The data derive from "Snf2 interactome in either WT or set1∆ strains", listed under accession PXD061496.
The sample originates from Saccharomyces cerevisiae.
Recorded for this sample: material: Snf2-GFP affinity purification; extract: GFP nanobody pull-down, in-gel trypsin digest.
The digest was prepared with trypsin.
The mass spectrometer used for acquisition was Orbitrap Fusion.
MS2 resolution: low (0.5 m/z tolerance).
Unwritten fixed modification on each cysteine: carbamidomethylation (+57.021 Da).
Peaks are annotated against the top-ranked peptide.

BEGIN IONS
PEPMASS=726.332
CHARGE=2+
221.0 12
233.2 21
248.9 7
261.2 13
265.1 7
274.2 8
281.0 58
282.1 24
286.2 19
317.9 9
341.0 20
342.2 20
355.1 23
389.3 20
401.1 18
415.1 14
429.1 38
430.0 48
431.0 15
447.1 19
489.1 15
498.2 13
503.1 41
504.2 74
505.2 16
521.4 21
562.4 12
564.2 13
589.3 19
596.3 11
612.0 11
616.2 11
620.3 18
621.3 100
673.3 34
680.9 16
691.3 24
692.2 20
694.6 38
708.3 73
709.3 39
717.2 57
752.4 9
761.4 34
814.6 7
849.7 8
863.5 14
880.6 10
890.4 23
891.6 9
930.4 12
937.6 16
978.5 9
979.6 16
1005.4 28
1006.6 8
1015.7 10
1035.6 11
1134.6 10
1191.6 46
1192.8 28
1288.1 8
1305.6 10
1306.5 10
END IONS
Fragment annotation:
389.3 y3
589.3 y5
761.4 y7
890.4 y8
1005.4 y9
503.1 y9(2+)
1134.6 y10
1191.6 y11
596.3 y11(2+)
261.2 b2
447.1 b4
691.3 b6
863.5 b8
1305.6 b12
429.1 b4-H2O
673.3 b6-H2O
233.2 a2
717.2 precursor-H2O(2+)
1006.6 y9 M+1
1306.5 b12 M+1
Hits:
#1 M[+15.9949]LGEDEGN[+0.9840]TVLEK | 98%
Mods: oxidation on M1 and deamidation on N8
Monoisotopic mass: 1450.6497 Da
Explained intensity: 34%
Observed mass: 1450.649 Da
Order not shown by the fragments: M1-L2, G7-N8, T9-V10, L11-E12